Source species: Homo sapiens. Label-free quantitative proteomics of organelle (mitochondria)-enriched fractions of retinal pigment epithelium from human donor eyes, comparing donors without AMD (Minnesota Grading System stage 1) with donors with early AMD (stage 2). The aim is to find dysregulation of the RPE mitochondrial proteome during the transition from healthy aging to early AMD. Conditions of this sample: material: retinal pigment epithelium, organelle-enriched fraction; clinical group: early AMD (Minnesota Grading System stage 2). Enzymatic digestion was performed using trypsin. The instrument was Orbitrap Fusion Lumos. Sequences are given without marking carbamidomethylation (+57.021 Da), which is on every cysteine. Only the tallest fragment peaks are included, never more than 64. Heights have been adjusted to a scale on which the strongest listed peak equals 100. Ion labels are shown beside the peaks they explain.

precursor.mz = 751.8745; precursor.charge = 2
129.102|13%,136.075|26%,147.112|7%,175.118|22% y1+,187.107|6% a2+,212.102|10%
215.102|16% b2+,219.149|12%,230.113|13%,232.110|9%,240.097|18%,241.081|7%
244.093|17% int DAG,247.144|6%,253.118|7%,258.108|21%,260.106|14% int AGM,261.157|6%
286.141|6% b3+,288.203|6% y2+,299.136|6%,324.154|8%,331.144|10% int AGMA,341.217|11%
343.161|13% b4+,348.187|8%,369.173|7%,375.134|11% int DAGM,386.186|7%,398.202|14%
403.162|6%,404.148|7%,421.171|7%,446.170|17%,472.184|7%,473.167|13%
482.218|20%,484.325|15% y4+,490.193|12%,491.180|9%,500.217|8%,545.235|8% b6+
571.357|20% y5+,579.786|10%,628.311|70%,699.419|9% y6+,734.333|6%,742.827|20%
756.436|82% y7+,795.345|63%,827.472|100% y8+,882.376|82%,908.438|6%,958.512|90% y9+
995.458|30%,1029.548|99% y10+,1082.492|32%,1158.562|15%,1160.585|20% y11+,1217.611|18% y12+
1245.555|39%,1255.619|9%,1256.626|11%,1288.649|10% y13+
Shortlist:
1. VDAGMAMAGQSPVLR [99%]
PTMs: none; Molecular formula: C62H107N19O20S2; Calculated monoisotopic mass: 1501.7381 Da; Mass error: -2.4 ppm; Bonds covered: 12 of 14; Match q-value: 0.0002; Taxon: Homo sapiens; Observed mass: 1501.734 Da; Termini: one end was not made by the enzyme